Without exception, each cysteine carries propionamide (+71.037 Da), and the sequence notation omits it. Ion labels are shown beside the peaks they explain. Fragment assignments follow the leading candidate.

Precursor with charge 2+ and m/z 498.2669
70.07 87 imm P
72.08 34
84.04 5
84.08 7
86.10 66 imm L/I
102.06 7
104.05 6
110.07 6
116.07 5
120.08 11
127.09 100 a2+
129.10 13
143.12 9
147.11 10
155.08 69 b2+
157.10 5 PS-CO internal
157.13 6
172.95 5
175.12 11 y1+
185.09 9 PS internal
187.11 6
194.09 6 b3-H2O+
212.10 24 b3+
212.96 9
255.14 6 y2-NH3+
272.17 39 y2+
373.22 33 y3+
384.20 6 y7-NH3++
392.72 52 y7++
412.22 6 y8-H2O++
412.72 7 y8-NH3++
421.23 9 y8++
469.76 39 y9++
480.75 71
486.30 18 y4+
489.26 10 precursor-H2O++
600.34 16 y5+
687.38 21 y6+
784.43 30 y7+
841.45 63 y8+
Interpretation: GPGPSNLTPR (prob. 0.99)
Modifications: none | Calculated monoisotopic mass: 994.5196 Da | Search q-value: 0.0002 | Protein's organism: Bos taurus | Specificity: one end was not made by the enzyme | Order not fixed by the main ion series: none

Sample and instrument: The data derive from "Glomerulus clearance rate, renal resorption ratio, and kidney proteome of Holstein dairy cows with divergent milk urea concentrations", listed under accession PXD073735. Sample from Bos taurus. Sample conditions: strain: German Holstein; material: kidney cortex and medulla; medium: total mixed ration, 15% crude protein. Proteolysis: trypsin. MS used: Q Exactive HF.